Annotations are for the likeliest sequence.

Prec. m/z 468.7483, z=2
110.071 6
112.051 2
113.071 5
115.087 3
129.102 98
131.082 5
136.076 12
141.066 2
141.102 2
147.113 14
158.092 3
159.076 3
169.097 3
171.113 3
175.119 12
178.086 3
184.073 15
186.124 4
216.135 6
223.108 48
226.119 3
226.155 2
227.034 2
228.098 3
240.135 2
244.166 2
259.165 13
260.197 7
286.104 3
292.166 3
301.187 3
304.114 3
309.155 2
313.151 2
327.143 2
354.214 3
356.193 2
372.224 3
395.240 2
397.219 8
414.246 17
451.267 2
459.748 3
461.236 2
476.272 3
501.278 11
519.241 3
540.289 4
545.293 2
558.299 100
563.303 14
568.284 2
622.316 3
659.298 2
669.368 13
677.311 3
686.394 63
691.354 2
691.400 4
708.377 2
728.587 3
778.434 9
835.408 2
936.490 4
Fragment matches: 136.076: imm. Y, 141.102: int(PA-CO), 158.092: y1-NH3+, 169.097: int(PA), 175.119: y1+, 186.124: int(KG), 223.108: a2+, 240.135: int(PAA), 292.166: int(YK), 313.151: int(GSPA), 397.219: y4-NH3+, 414.246: y4+, 459.748: precursor-H2O++, 501.278: y5+, 540.289: y6-H2O+, 558.299: y6+, 669.368: y7-NH3+, 686.394: y7+, 936.490: precursor+
Call: SYKGSPAAR
Est. probability: 99%
Modified residues: none | Error: -0.5 ppm | Matched intensity: 53% | Cleavages seen: 5 of 8 | From protein: SWI/SNF-related matrix-associated actin-dependent regulator of chromatin subfamily A member 4 (SMARCA4, P51532) | Location: 833-841 | Species: Homo sapiens | Measured neutral mass: 935.482 Da | Residues whose order the peaks leave open: S1-Y2, P6-A8
Probable co-eluting peptide: GTSKSSELK [z=2] - 147.113: y1+, 159.076: b2+, 260.197: y2+, 461.236: b5+, 476.272: y4+, 563.303: y5+, 677.311: b7+, 691.400: y6+, 778.434: y7+

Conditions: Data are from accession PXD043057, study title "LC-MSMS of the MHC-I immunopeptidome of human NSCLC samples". Sample organism: Homo sapiens. Sample conditions: material: lung tumor tissue; clinical group: non-small cell lung carcinoma; extract: MHC class I immunoprecipitation (W6/32), eluted peptides. Protease: none. The peptides were measured on orbitrap.